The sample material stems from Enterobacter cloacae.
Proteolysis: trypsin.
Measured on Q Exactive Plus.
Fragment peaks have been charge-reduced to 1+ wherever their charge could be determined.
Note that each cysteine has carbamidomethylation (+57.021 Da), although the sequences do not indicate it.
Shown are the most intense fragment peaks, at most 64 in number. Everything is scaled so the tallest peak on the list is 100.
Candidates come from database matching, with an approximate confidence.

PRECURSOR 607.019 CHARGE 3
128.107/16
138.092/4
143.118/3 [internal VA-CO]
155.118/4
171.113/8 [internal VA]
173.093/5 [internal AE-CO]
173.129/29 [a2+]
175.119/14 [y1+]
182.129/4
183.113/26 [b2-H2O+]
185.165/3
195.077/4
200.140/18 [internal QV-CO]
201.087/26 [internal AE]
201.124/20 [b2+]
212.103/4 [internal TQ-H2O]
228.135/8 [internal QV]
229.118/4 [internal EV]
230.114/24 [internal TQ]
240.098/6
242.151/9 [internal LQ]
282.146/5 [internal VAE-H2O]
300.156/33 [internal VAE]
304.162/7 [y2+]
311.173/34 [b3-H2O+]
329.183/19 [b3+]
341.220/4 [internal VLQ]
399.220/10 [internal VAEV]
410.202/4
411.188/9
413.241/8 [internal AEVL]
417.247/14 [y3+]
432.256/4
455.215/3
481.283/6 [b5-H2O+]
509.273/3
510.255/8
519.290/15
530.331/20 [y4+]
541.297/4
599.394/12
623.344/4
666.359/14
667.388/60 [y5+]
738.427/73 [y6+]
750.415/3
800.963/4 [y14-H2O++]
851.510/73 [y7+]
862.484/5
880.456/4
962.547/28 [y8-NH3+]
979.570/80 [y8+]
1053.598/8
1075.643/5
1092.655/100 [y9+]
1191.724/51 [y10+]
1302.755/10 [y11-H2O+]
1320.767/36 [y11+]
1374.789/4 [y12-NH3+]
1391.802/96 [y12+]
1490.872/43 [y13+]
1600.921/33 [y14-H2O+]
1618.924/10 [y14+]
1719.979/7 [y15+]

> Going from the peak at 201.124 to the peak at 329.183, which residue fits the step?
Gap: 128.059 | Match: glutamine (Q) | Residue mass: 128.059

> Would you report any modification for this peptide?
No modifications to list.

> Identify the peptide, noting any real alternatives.
* VTQVAEVLQLAHLLER - 0.99

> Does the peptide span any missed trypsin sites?
Zero.

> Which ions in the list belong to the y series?
y1, y2, y3, y4, y5, y6, y7, y8, y9, y10, y11, y12, y13, y14 and y15.